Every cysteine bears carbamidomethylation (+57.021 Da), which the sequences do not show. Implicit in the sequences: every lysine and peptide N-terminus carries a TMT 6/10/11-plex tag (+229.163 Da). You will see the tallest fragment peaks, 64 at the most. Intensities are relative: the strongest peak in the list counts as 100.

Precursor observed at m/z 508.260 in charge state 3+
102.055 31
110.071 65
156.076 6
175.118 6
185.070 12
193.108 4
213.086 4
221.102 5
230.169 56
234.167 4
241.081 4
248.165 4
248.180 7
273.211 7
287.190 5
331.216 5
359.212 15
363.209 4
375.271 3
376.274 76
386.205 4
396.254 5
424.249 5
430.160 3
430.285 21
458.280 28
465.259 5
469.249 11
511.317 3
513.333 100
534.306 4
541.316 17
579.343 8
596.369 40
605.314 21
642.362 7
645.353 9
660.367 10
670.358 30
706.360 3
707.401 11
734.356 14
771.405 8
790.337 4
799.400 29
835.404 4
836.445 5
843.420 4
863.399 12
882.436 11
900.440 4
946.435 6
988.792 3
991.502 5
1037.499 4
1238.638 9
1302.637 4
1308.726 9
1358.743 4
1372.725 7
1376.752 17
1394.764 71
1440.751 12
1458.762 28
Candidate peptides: {"EVM[Oxidation]EEM[Oxidation]HK": "high, 99%"}
Explained intensity: 64% | Backbone bonds with an ion: 7 of 7 | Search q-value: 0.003 | Taxon: Nematostella vectensis | Stretches of unproven order: none
Assignments:
imm E: 102.055
imm H: 110.071
whole tag: 230.169
a1: 331.216
b1: 359.212
y1: 376.274
y4-H2O^2: 386.205
a2: 430.285
b2: 458.280
y2: 513.333
b3-CH4SO: 541.316
y3-CH4SO: 596.369
b3: 605.314
y3: 660.367
b4-CH4SO: 670.358
a4: 706.360
b4: 734.356
y4-H2O: 771.405
b5-CH4SO: 799.400
a5: 835.404
b5: 863.399
y5-H2O: 900.440
b6-CH4SO: 946.435

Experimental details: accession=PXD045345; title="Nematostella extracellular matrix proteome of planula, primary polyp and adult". Origin (species): Nematostella vectensis. Proteins were digested with trypsin. The data come from Q Exactive.